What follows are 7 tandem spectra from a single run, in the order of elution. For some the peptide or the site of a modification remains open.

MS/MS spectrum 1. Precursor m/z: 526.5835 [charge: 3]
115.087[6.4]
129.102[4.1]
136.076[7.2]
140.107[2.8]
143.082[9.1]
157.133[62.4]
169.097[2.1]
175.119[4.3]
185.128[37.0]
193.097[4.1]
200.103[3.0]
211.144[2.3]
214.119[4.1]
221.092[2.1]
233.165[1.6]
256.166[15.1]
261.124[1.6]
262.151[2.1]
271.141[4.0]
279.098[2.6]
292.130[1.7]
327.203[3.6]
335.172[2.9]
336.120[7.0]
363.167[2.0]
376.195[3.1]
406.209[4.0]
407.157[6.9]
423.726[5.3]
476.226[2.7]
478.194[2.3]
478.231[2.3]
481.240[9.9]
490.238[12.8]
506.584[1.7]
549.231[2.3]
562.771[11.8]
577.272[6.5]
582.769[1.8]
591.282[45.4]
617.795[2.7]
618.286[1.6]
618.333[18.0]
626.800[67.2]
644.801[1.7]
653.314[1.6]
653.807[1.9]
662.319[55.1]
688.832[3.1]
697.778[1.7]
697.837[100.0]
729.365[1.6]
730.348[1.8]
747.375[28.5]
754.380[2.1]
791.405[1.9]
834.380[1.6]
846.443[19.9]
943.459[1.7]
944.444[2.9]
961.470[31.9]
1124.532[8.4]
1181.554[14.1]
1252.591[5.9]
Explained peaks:
y1: 175.12
y3: 476.23
y4: 577.27
b11++: 644.80
b5-NH3++: 292.13
a1: 157.13
Peptide: K(prop)TPC(cam)GEGSKTWDR 0.15; else KTPC(cam)GEGSK(prop)TWDR 0.15
These differ only in where the modification sits.

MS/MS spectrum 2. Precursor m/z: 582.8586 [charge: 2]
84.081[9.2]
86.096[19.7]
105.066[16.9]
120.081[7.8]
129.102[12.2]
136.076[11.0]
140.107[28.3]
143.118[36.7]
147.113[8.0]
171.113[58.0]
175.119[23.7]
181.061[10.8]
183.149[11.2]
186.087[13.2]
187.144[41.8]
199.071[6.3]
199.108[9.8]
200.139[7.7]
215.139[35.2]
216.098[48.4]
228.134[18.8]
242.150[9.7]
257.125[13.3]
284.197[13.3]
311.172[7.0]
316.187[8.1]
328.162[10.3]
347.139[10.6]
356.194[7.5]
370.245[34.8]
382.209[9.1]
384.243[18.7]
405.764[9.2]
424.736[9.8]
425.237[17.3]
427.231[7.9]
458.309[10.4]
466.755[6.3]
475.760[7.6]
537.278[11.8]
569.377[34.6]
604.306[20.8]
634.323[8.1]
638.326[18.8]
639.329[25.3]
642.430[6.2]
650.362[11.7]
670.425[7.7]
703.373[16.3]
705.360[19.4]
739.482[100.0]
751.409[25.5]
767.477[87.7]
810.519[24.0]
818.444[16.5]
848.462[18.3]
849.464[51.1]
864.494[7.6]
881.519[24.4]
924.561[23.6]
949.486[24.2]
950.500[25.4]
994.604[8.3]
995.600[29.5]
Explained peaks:
y1: 175.12
y4: 569.38
y5: 670.43
y6: 767.48
y6++: 384.24
y7: 881.52
y8: 994.60
b2: 171.11
b3: 284.20
y7-NH3: 864.49
a2: 143.12
immonium L/I: 86.10
Peptide: AVLNPTPIK(prop)R 0.90
Mass error: +0.0 ppm
Intensity explained: 26%

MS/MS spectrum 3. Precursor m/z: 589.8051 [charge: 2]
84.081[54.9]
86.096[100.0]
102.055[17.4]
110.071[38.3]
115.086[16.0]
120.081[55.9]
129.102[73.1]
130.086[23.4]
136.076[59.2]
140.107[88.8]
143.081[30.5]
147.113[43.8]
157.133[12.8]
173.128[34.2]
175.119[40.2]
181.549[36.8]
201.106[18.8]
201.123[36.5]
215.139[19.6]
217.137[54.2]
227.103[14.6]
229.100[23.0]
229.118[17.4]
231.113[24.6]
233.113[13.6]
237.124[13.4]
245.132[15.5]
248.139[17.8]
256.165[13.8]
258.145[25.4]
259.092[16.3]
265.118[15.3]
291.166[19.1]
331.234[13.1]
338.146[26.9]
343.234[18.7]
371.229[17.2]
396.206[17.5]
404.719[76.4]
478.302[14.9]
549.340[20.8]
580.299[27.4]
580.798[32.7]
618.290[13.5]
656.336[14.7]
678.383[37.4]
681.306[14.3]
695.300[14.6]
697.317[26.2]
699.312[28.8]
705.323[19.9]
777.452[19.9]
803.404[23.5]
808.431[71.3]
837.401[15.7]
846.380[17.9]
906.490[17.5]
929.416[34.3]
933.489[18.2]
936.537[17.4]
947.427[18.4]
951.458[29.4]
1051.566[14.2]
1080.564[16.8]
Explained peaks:
y1: 147.11
y3: 478.30
y4: 549.34
y5: 678.38
y6: 777.45
y7: 906.49
b2: 143.08
y1-H2O: 129.10
y1-NH3: 130.09
a2: 115.09
parent-H2O++: 580.30
parent-NH3++: 580.80
immonium K-NH3: 84.08
immonium E: 102.06
immonium F: 120.08
Peptide: AAEEVEAK(prop)FK selected as M+1 0.40

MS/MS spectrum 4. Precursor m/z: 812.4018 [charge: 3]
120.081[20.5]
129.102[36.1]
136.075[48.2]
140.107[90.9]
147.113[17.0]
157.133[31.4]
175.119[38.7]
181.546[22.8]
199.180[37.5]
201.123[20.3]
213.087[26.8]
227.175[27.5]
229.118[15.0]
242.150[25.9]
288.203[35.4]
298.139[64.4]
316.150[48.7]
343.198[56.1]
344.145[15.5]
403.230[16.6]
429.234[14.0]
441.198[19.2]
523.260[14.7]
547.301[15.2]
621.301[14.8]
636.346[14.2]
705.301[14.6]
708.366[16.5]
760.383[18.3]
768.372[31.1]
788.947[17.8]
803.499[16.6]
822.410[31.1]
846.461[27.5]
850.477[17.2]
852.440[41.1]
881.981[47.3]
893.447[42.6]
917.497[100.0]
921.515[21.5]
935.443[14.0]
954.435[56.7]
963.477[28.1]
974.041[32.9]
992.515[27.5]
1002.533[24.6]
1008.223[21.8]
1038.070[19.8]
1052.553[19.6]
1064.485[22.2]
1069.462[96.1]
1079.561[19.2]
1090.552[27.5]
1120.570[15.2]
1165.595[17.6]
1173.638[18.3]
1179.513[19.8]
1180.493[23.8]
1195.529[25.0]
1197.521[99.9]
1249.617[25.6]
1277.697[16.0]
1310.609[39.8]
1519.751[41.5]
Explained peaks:
y1: 147.11
y7: 852.44
y9: 1079.56
y13: 1519.75
y13++: 760.38
b3: 343.20
y1-H2O: 129.10
Peptide: SAK(prop)MDIDVPDVEVQGPDWHLK 0.40

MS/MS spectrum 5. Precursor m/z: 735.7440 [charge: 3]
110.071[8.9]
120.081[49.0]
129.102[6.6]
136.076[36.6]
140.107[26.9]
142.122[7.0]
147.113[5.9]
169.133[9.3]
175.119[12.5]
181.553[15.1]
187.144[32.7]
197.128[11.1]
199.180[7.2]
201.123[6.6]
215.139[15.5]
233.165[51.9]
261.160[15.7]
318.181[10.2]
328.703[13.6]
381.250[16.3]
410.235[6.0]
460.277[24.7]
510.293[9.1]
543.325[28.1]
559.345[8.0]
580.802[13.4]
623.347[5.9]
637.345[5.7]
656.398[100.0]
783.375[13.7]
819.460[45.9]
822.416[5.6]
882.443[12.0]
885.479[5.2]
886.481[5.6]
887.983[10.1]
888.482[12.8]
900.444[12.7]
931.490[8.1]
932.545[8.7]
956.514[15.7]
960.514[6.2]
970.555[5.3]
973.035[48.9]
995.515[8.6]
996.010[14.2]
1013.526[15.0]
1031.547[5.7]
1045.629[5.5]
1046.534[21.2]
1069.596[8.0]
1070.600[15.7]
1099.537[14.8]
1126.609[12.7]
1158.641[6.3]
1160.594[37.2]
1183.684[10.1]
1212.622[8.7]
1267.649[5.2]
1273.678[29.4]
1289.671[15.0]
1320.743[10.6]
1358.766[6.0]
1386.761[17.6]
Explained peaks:
y1: 147.11
y3: 460.28
y4: 559.35
y5: 656.40
y5++: 328.70
y6: 819.46
y6++: 410.24
y7: 932.55
y8: 1045.63
y14++: 887.98
y16++: 973.04
b2: 261.16
b3: 318.18
b9: 1031.55
b10: 1160.59
b10++: 580.80
b11: 1273.68
b11++: 637.35
b12: 1386.76
y1-H2O: 129.10
a2: 233.17
a12: 1358.77
internal PV-CO: 169.13
internal LT-CO: 187.14
internal PV: 197.13
internal LT: 215.14
internal PVK(prop): 381.25
internal PVK(prop)E: 510.29
immonium F: 120.08
immonium Y: 136.08
y14++ isotope: 888.48
Peptide: FLGLTERDVELLYPVK(prop)EK 0.90
Mass error: +0.4 ppm
Intensity explained: 64%

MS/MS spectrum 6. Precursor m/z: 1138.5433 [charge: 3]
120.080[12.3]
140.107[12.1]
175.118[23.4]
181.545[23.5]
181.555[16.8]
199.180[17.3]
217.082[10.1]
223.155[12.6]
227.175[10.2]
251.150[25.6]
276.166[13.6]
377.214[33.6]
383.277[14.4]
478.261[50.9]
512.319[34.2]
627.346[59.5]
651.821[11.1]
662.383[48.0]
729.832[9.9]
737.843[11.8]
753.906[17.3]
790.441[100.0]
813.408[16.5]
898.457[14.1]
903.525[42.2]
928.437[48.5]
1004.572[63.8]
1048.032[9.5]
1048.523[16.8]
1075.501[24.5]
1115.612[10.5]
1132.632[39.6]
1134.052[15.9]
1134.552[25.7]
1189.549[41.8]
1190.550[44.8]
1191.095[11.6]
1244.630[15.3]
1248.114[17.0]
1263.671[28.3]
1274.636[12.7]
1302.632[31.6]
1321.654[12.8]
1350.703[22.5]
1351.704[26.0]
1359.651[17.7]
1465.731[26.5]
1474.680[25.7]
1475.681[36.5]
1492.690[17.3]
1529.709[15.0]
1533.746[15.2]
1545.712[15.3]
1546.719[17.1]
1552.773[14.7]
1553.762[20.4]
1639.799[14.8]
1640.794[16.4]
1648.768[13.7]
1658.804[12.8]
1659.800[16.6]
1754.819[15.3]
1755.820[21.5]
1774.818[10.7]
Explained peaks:
y1: 175.12
y2: 276.17
y3: 377.21
y4: 478.26
y13: 1553.76
y14: 1640.79
y15: 1755.82
b3: 383.28
b4: 512.32
b5: 627.35
b7: 813.41
b8: 928.44
b9: 1075.50
b10: 1189.55
b11: 1302.63
b11++: 651.82
b12: 1359.65
b13: 1474.68
b13++: 737.84
b14: 1545.71
b15: 1658.80
a11: 1274.64
immonium F: 120.08
b10 isotope: 1190.55
b13 isotope: 1475.68
b14 isotope: 1546.72
b15 isotope: 1659.80
Peptide: RLLEDGEDFNLGDALDSSNSM(ox)QTIQK(ac)TTTR 0.40

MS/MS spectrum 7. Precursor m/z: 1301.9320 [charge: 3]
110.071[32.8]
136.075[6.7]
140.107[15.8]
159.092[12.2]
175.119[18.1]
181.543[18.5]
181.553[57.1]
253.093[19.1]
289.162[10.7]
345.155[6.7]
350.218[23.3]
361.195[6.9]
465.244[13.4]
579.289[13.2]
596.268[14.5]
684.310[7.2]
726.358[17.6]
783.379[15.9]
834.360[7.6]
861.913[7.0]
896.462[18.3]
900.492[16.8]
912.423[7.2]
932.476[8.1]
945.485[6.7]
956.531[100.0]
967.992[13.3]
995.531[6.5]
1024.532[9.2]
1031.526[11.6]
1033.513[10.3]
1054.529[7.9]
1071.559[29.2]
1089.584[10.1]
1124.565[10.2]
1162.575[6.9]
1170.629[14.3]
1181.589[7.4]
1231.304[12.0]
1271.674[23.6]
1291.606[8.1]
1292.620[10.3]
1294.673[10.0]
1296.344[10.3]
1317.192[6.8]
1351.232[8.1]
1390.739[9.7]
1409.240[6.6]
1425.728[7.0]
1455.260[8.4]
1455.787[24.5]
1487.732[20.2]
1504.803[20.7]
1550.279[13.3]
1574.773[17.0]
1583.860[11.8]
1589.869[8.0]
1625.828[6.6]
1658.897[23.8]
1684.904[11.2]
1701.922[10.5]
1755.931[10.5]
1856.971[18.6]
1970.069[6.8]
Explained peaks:
y1: 175.12
y2: 289.16
y7: 900.49
y8: 1031.53
y9: 1162.58
y10: 1291.61
y12: 1487.73
y13: 1574.77
immonium Y: 136.08
immonium W: 159.09
y10 isotope: 1292.62
Peptide: VFAWGMGTNYQLGTGQDEDAWSPVEMMGK(prop)QLENR selected as M+2 0.40

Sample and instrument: Organisms in this study: Escherichia coli and Homo sapiens. enzyme=trypsin. How were the spectra acquired? On Orbitrap Eclipse, using HCD.